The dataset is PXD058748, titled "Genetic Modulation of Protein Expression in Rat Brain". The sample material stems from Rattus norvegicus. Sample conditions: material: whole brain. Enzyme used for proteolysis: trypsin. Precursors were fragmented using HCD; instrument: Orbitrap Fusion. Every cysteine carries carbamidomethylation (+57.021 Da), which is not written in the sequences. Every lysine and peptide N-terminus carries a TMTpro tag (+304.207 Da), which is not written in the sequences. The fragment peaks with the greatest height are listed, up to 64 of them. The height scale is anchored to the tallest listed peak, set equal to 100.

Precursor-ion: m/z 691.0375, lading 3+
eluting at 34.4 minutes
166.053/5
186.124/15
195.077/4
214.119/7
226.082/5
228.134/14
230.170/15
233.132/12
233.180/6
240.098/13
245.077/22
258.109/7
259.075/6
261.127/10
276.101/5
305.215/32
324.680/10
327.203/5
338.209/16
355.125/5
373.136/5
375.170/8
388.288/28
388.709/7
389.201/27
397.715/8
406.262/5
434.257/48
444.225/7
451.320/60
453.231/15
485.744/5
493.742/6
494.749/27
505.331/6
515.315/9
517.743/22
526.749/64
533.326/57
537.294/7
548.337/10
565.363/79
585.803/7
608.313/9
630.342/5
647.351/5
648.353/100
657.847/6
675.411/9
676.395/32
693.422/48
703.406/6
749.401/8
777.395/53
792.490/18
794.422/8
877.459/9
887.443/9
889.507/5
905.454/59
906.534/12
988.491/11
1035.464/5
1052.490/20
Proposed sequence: EVDEQM[Oxidation]LNVQNK (very high)
Molecular formula: C75[13C]14H149N19[15N]4O30S
Explained intensity: 72%
Bond coverage: 11 of 11
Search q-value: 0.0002
Residues the ladder does not order: none
Peak labels: 451.320 -> y1, 565.363 -> y2, 693.422 -> y3, 792.490 -> y4, 906.534 -> y5, 434.257 -> b1, 533.326 -> b2, 648.353 -> b3, 777.395 -> b4, 905.454 -> b5, 1052.490 -> b6, 548.337 -> y2-NH3, 675.411 -> y3-H2O, 676.395 -> y3-NH3, 889.507 -> y5-NH3, 515.315 -> b2-H2O, 630.342 -> b3-H2O, 887.443 -> b5-H2O, 988.491 -> b6-CH4SO, 1035.464 -> b6-NH3, 406.262 -> a1, 505.331 -> a2, 749.401 -> a4, 877.459 -> a5, 186.124 -> NV-CO internal, 214.119 -> NV internal, 228.134 -> LN internal, 233.132 -> M[Oxidation]L-CO internal, 240.098 -> EQ-H2O internal, 245.077 -> DE internal, 258.109 -> EQ internal, 261.127 -> M[Oxidation]L internal, 276.101 -> QM[Oxidation] internal, 327.203 -> LNV internal, 355.125 -> DEQ-H2O internal, 373.136 -> DEQ internal, 375.170 -> M[Oxidation]LN internal, 305.215 -> whole tag